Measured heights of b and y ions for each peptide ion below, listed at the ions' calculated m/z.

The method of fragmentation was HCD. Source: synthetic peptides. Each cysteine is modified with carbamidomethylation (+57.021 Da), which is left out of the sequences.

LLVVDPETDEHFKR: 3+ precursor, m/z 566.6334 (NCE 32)
```
175.1190 | 140 [y1];
227.1754 | 320 [b2];
303.2139 | 30 [y2];
326.2438 | 50 [b3];
450.2823 | 30 [y3];
466.7329 | 50 [y7^2+];
531.2542 | 40 [y8^2+];
579.7805 | 1000 [y9^2+];
587.3412 | 50 [y4];
637.2940 | 270 [y10^2+];
686.8282 | 150 [y11^2+];
716.3839 | 50 [y5];
736.3624 | 180 [y12^2+];
792.9045 | 20 [y13^2+];
932.4584 | 100 [y7];
1061.5011 | 40 [y8];
1158.5538 | 130 [y9];
1273.5808 | 60 [y10]
```

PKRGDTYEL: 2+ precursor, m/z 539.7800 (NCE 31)
```
132.1019 | 300 [y1];
226.1550 | 30 [b2];
261.1445 | 60 [y2];
328.1797 | 60 [b6^2+];
409.7114 | 530 [b7^2+];
424.2078 | 30 [y3];
474.2327 | 1000 [b8^2+];
554.3045 | 170 [b5];
655.3522 | 100 [b6];
818.4155 | 520 [b7];
853.4050 | 60 [y7];
947.4581 | 460 [b8]
```

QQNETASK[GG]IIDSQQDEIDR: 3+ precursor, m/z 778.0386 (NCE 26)
```
175.1190 | 160 [y1];
257.1244 | 170 [b2];
290.1459 | 180 [y2];
371.1674 | 30 [b3];
388.1827 | 20 [y6^2+];
403.2299 | 110 [y3];
452.2120 | 30 [y7^2+];
495.7280 | 50 [y8^2+];
500.2100 | 40 [b4];
532.2725 | 170 [y4];
553.2415 | 30 [y9^2+];
557.7780 | 40 [b9^2+];
601.2576 | 40 [b5];
609.7835 | 100 [y10^2+];
614.3200 | 20 [b10^2+];
647.2995 | 360 [y5];
666.3255 | 60 [y11^2+];
672.2947 | 80 [b6];
715.3495 | 30 [b12^2+];
759.3268 | 110 [b7];
775.3581 | 430 [y6];
779.3788 | 420 [b13^2+];
787.3945 | 90 [y12^2+];
830.9105 | 140 [y13^2+];
866.4290 | 100 [y14^2+];
903.4166 | 200 [y7];
916.9529 | 170 [y15^2+];
965.4429 | 20 [b16^2+];
981.4742 | 30 [y16^2+];
990.4487 | 530 [y8];
1001.4647 | 40 [b8];
1038.4956 | 140 [y17^2+];
1079.4984 | 30 [b18^2+];
1105.4756 | 1000 [y9];
1114.5487 | 30 [b9];
1218.5597 | 530 [y10];
1331.6438 | 140 [y11]
```

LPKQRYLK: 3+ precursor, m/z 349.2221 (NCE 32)
```
147.1128 | 230 [y1];
211.1441 | 30 [b2];
260.1969 | 60 [y2];
312.2030 | 30 [b5^2+];
354.2136 | 150 [y5^2+];
393.7347 | 160 [b6^2+];
418.2610 | 350 [y6^2+];
423.2602 | 30 [y3];
466.7874 | 450 [y7^2+];
467.2976 | 230 [b4];
707.4199 | 1000 [y5];
786.4621 | 120 [b6];
835.5148 | 680 [y6]
```

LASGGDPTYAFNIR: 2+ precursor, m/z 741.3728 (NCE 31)
```
175.1190 | 40 [y1];
185.1284 | 160 [b2];
272.1605 | 50 [b3];
288.2030 | 20 [y2];
402.2459 | 50 [y3];
491.2613 | 180 [y8^2+];
501.2303 | 40 [b6];
549.3143 | 100 [y4];
620.3515 | 190 [y5];
649.3122 | 20 [y12^2+];
783.4148 | 160 [y6];
884.4625 | 120 [y7];
981.5153 | 1000 [y8];
1096.5422 | 70 [y9];
1153.5636 | 60 [y10];
1210.5851 | 100 [y11];
1297.6172 | 180 [y12];
1368.6543 | 40 [y13]
```

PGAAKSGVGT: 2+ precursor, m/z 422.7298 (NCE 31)
```
120.0655 | 750 [y1];
155.0815 | 800 [b2];
177.0870 | 280 [y2];
226.1186 | 500 [b3];
276.1554 | 30 [y3];
285.1557 | 80 [b7^2+];
297.1557 | 370 [b4];
334.6899 | 60 [b8^2+];
363.2007 | 120 [b9^2+];
420.2089 | 50 [y5];
425.2507 | 170 [b5];
512.2827 | 130 [b6];
548.3038 | 370 [y6];
569.3042 | 130 [b7];
619.3409 | 340 [y7];
668.3726 | 210 [b8];
690.3781 | 310 [y8];
725.3940 | 130 [b9];
747.3995 | 1000 [y9]
```